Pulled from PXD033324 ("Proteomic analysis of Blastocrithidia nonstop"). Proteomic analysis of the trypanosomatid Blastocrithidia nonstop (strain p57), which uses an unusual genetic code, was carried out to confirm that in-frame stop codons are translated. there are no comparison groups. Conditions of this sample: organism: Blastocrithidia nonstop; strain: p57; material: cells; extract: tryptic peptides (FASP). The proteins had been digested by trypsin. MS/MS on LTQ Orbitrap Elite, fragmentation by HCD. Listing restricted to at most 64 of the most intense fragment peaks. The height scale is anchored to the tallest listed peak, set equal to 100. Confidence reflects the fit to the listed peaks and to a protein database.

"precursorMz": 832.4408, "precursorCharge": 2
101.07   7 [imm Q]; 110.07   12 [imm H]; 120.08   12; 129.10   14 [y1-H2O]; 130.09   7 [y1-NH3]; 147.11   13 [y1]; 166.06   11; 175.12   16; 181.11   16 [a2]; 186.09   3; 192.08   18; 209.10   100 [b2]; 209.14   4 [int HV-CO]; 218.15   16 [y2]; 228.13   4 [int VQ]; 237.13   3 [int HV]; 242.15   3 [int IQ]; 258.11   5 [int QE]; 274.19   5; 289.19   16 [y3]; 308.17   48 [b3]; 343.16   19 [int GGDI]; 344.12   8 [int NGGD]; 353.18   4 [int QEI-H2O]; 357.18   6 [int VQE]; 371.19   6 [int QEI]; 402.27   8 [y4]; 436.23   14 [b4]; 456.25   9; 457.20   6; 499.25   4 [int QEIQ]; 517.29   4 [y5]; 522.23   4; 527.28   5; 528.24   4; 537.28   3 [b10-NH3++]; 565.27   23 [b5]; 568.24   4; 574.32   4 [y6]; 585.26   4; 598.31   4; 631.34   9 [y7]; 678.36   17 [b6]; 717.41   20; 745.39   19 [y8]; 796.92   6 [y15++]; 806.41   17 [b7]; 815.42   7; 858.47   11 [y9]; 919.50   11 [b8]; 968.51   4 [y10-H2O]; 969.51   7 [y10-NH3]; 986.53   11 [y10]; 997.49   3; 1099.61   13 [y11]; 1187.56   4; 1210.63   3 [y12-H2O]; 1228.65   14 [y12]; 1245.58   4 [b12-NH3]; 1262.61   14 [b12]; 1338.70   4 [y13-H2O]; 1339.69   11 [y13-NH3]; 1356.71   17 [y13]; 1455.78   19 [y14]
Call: AHVQEIQINGGDIAAK
Certainty: 0.99
Mods: none; Mass error: -1.1 ppm; Explained intensity: 81%; Backbone bonds with an ion: 15 of 15; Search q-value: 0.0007; Observed mass: 1662.867 Da; Order not shown by the fragments: none